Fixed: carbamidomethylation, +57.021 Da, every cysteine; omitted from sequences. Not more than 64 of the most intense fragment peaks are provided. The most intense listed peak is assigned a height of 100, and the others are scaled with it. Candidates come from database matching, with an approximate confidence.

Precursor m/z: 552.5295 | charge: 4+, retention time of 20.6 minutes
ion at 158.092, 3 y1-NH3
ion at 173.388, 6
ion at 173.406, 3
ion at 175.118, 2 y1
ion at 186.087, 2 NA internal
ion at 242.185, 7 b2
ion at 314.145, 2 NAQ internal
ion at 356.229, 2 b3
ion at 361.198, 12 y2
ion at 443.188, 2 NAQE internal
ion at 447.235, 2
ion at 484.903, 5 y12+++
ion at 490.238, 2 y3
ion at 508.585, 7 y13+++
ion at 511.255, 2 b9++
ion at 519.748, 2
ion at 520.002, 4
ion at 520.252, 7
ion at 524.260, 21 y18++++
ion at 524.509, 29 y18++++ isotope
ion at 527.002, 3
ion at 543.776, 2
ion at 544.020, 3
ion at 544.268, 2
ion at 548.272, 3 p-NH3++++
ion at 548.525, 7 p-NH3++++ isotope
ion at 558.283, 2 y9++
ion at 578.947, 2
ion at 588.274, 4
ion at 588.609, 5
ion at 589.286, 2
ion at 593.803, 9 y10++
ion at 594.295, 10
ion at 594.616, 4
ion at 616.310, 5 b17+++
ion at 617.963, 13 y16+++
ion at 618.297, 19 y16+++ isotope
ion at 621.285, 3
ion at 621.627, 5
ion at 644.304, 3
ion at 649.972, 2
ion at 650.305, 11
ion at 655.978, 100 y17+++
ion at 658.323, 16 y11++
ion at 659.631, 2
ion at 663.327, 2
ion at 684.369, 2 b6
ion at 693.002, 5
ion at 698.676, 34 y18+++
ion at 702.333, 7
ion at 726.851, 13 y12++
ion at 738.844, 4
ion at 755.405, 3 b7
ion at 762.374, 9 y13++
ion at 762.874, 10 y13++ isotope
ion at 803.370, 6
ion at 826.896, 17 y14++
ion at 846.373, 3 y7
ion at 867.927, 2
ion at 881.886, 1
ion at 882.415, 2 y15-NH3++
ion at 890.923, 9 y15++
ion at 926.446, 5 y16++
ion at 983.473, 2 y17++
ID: IKNAQEAHEAIRPSGDEWR
How sure: 99%
Mods: none; Monoisotopic mass: 2206.0879 Da; Precursor error: +0.4 ppm; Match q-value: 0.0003; Protein: DNA topoisomerase 1 (topA, A0A0D8FUM1); Location: 365-383; Measured neutral mass: 2206.089 Da; Residues the ladder does not order: I11-R12, P13-D16

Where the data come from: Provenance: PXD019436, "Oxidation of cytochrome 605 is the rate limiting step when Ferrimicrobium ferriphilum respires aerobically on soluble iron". The sample was prepared from Ferrimicrobium acidiphilum DSM 19497. The peptides come from proteins digested with trypsin. Run on Orbitrap Fusion, fragmented with HCD.